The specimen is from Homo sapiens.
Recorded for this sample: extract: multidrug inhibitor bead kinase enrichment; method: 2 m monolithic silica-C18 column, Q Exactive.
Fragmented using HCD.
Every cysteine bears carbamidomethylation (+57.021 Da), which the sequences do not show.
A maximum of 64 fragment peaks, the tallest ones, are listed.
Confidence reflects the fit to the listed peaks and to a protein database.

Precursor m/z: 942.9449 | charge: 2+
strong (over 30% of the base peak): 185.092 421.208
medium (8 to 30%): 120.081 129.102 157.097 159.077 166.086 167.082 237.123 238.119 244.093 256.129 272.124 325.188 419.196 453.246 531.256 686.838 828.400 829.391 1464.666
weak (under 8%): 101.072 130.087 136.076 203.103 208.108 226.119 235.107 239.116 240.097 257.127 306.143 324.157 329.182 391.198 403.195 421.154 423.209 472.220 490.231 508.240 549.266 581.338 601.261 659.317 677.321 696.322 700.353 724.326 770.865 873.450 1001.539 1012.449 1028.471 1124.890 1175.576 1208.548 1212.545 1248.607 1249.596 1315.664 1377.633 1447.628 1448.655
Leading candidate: TTSFAESCKPVQQPSAF, probability 99%
Elemental formula: C82H125N21O28S
Bond coverage: 12 of 16
Protein match: Glycogen synthase kinase-3 beta (GSK3B, P49841)
Species: Homo sapiens
Observed mass: 1883.875 Da
Assignments: {"101.072": "imm. Q", "120.081": "imm. F", "159.077": "internal SA", "166.086": "y1", "185.092": "b2-H2O", "203.103": "b2", "226.119": "internal QP", "235.107": "internal SF", "237.123": "y2", "238.119": "internal PSA-H2O", "256.129": "internal PSA", "272.124": "b3-H2O", "306.143": "y3-H2O", "324.157": "y3", "325.188": "internal PVQ", "403.195": "y4-H2O", "419.196": "b4-H2O", "421.208": "y4", "453.246": "internal PVQQ", "490.231": "b5-H2O", "508.240": "b5", "531.256": "y5-H2O", "549.266": "y5", "659.317": "y6-H2O", "677.321": "y6", "696.322": "a7", "724.326": "b7", "873.450": "y8", "1001.539": "y9", "1012.449": "b9", "1208.548": "b11", "1248.607": "y11", "1377.633": "y12", "1447.628": "b13-NH3", "1464.666": "b13"}